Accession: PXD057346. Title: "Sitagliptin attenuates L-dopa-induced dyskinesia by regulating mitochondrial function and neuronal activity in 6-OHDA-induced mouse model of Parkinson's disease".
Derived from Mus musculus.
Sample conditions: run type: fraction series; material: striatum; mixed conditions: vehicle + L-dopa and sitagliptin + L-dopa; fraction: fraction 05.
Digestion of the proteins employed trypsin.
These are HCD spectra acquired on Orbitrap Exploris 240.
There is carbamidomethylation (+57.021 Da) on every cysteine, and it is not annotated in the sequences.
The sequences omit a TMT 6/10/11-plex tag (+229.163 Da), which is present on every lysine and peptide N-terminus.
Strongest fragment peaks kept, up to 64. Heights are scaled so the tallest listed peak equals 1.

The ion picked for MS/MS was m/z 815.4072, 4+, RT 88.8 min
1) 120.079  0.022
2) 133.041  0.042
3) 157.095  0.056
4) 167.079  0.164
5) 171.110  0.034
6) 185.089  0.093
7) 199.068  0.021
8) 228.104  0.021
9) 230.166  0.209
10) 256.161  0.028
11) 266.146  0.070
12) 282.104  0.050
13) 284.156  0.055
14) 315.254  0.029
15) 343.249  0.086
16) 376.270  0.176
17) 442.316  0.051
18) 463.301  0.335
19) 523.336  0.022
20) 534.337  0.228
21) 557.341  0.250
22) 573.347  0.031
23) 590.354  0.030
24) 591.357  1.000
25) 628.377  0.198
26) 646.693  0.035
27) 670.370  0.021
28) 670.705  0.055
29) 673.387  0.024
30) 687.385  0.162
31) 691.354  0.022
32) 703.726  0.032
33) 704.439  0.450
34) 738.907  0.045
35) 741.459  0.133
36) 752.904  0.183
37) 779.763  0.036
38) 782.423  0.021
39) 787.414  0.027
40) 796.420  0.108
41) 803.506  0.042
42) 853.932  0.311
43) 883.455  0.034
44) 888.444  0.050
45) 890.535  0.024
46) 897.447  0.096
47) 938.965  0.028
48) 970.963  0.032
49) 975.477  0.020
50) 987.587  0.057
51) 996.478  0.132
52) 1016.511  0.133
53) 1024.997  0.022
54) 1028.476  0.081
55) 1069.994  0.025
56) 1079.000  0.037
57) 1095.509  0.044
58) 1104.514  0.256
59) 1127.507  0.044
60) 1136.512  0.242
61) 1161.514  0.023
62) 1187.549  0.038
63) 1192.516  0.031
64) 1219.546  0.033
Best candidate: LVDAICDKMSDSM(ox)DTDPSVLGASK (99%)
Mods: oxidation on M13 | Molecular formula: C128[13C]12H235N30[15N]3O48S3 | Calculated mass: 3257.6438 Da | Bond coverage: 22 of 23 | Protein: Ras-related protein Rab-3B (Rab3b, Q9CZT8) | Residues: 179-202 | Protein's organism: Mus musculus | Neutral mass: 3257.600 Da | Order taken from the database: C6-D7
Assignments: 133.041 [C(cam) immonium], 157.095 [internal-PS-CO], 167.079 [internal-PS-H2O], 171.110 [internal-LG], 185.089 [internal-PS], 230.166 [intact tag], 266.146 [internal-PSV-H2O], 284.156 [internal-PSV], 315.254 [a_1], 343.249 [b_1], 376.270 [y_1], 442.316 [b_2], 463.301 [y_2], 534.337 [y_3], 557.341 [b_3], 573.347 [y_4-H2O], 591.357 [y_4], 628.377 [b_4], 687.385 [b_8++], 691.354 [internal-DKMS], 704.439 [y_5], 741.459 [b_5], 752.904 [b_9++], 787.414 [b_10-H2O++], 796.420 [b_10++], 803.506 [y_6], 853.932 [b_11++], 888.444 [b_12-H2O++], 890.535 [y_7], 897.447 [b_12++], 970.963 [b_13++], 987.587 [y_8], 1016.511 [b_7], 1028.476 [b_14++], 1069.994 [b_15-H2O++], 1079.000 [b_15++], 1127.507 [b_16-H2O++], 1136.512 [b_16++], 1219.546 [b_18-H2O++]